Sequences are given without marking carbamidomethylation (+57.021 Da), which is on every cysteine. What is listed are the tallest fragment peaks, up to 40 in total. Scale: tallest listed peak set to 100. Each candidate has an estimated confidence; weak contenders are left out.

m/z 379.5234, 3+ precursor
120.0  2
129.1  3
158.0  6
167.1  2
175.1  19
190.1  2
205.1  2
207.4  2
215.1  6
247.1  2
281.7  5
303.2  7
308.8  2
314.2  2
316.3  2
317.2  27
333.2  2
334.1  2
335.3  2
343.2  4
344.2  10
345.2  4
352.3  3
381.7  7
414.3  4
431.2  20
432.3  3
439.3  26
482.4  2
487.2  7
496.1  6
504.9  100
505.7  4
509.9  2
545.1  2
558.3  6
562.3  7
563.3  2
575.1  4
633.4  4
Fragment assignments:
- 175.1: y1 +R
- 303.2: y2 +K
- 431.2: y3 +Q
- 562.3: y4 +M
- 281.7: y4++
- 633.4: y5 +A
- 317.2: y5++
- 381.7: y6++ +E
- 439.3: y7++ +D
- 504.9: y8++ +M
- 575.1: b5
- 158.0: y1-NH3
- 414.3: y3-NH3
- 432.3: y3 iso1
- 563.3: y4 iso1
Match: KMDEAMQKR - 0.99
Formula: C45H81N15O15S2
Precursor mass error: +0.5 ppm
Share of listed intensity explained: 75%
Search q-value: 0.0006

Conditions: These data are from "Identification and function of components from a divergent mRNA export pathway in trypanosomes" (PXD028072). Material from Trypanosoma cruzi Dm28c was analysed. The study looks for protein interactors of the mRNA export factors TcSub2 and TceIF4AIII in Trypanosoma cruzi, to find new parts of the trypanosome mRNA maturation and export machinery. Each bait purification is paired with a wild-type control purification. Sample details: strain: Dm28c; treatment: pull-down bait TcSub2. Cleavage enzyme: trypsin. Instrument for these spectra: LTQ Orbitrap XL ETD. Expect fragment mass errors of up to 0.5 m/z.